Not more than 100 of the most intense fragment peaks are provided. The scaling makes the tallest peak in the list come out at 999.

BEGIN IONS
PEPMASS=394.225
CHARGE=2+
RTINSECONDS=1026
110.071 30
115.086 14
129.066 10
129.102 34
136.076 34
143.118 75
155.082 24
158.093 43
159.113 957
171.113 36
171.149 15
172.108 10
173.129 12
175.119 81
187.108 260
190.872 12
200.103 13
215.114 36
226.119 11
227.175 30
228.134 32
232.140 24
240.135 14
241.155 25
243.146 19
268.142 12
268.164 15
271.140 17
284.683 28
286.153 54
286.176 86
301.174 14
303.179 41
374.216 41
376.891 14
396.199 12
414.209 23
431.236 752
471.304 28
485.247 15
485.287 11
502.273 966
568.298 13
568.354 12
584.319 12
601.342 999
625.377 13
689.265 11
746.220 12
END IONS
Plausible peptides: {"SVVAGAAGR": 0.99}
Calculated mass: 786.4348 Da
Cleavages seen: 7 of 8
Protein: Choline transporter-like protein 3 (SLC44A3, Q8N4M1)
Residues: 52-60
Organism: Homo sapiens
Order not shown by the fragments: S1-V2
Peak identities: {"175.119": "y1 +R", "232.140": "y2 +G", "303.179": "y3 +A", "374.216": "y4 +A", "431.236": "y5 +G", "502.273": "y6 +A", "601.342": "y7 +V", "301.174": "y7^2+", "187.108": "b2 +SV", "286.176": "b3 +V", "158.093": "y1-NH3", "215.114": "y2-NH3", "286.153": "y3-NH3", "414.209": "y5-NH3", "485.247": "y6-NH3", "584.319": "y7-NH3", "268.164": "b3-H2O", "159.113": "a2", "129.066": "int(AG)", "143.118": "int(VA-CO)", "171.113": "int(VA)", "200.103": "int(AGA)", "228.134": "int(VAG)", "271.140": "int(AGAA)"}

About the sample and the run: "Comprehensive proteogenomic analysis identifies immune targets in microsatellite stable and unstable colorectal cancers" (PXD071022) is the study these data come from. The biological material was derived from Homo sapiens. Recorded for this sample: material: primary tumor tissue (colon); clinical group: colorectal adenocarcinoma; extract: HLA class I peptides (W6/32 immunoprecipitation). The analysis was done without digesting the sample with a protease. Instrument of acquisition: Orbitrap Ascend.